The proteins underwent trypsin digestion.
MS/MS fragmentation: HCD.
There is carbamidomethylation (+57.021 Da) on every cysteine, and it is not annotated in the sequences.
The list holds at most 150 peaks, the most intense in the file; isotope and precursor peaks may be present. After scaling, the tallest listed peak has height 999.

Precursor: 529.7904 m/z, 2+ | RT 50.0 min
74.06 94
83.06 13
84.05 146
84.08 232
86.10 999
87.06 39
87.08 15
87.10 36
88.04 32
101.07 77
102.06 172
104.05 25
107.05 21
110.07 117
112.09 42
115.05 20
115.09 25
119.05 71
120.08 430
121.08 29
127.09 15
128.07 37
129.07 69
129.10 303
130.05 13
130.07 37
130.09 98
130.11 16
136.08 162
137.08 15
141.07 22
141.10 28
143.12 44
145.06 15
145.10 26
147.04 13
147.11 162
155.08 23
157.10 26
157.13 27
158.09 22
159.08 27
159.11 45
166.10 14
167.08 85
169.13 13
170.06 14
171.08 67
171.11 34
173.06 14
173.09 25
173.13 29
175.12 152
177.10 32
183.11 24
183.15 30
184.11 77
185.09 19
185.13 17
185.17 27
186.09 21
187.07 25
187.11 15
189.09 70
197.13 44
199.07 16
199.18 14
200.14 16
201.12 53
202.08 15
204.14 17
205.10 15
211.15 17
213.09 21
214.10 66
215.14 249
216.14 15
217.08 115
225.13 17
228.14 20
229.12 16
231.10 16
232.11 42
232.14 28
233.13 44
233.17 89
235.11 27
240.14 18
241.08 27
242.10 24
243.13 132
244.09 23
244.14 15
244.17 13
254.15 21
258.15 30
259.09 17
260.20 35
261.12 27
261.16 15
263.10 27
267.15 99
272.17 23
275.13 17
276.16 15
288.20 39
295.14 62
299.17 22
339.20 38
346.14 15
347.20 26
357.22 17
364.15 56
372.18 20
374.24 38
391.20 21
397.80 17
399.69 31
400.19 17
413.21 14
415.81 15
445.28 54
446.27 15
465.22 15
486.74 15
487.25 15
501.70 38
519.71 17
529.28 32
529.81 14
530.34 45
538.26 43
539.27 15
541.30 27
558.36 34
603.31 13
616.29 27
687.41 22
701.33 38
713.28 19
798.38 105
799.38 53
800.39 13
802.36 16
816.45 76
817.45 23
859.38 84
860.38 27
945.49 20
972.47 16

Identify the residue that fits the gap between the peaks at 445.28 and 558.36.
Between the peaks lies a gap of 113.08, matching leucine or isoleucine (L/I), for which the residue mass is 113.08.

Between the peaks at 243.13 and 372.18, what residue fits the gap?
A difference of 129.05 is observed; it matches glutamate (E), residue mass 129.04.

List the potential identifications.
{"LEEELANLK": 0.99}

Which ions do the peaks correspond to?
m/z 147.11: y1+
m/z 260.20: y2+
m/z 374.24: y3+
m/z 445.28: y4+
m/z 558.36: y5+
m/z 687.41: y6+
m/z 816.45: y7+
m/z 945.49: y8+
m/z 243.13: b2+
m/z 372.18: b3+
m/z 129.10: y1-H2O+
m/z 130.09: y1-NH3+
m/z 357.22: y3-NH3+
m/z 225.13: b2-H2O+
m/z 215.14: a2+
m/z 299.17: int LAN
m/z 84.05: E-H2O immonium
m/z 84.08: K-NH3 immonium
m/z 86.10: L/I immonium
m/z 87.06: N immonium
m/z 102.06: E immonium
m/z 87.10: L/I immonium 13C
m/z 216.14: a2+ 13C
m/z 244.14: b2+ 13C
m/z 817.45: y7+ 13C

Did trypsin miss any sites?
No site was missed.